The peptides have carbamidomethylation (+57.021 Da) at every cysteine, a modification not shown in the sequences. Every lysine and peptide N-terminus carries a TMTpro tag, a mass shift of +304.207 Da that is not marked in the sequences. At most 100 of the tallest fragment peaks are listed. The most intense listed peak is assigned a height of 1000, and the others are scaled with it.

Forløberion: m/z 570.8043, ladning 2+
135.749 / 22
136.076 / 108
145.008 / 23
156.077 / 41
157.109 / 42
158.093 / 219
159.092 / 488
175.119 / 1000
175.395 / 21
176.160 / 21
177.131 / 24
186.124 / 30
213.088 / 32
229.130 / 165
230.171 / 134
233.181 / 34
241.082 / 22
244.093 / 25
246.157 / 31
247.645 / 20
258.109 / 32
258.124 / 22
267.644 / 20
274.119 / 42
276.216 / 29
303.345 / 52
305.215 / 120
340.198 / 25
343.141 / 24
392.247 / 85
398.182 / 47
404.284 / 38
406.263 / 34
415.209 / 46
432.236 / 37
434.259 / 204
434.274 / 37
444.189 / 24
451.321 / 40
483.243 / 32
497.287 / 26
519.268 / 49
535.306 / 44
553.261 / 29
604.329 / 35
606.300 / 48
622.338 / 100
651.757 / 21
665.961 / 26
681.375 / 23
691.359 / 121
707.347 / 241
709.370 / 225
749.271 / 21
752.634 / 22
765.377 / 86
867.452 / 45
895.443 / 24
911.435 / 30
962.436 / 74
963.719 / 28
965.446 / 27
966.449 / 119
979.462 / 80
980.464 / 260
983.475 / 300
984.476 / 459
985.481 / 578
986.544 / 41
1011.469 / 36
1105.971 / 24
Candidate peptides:
- ETSSWAR (prob. 0.99)
Elemental formula: C43[13C]7H78N12[15N]2O16 | Calculated mass: 1139.5896 Da | Mass error: +3.9 ppm | Share of listed intensity explained: 51% | Bonds covered: 6 of 6 | Order not shown by the fragments: none
Annotation:
  175.12 y1
  159.09 immonium W
  707.35 y6
  709.37 b4
  158.09 y1-NH3
  434.26 b1
  229.13 y2-NH3
  691.36 b4-H2O
  305.22 cleaved tag
  622.34 b3
  519.27 y4
  606.30 y5
  415.21 y3-NH3
  867.45 a5
  535.31 b2
  274.12 internal SW
  157.11 y1-H2O
  432.24 y3
  604.33 b3-H2O
  406.26 a1
  246.16 y2
  895.44 b5
  681.38 a4
  258.12 internal WA

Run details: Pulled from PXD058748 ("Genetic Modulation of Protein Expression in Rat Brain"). The sample derives from Rattus norvegicus. Protease used: trypsin. MS instrument: Orbitrap Fusion | fragmentation: HCD.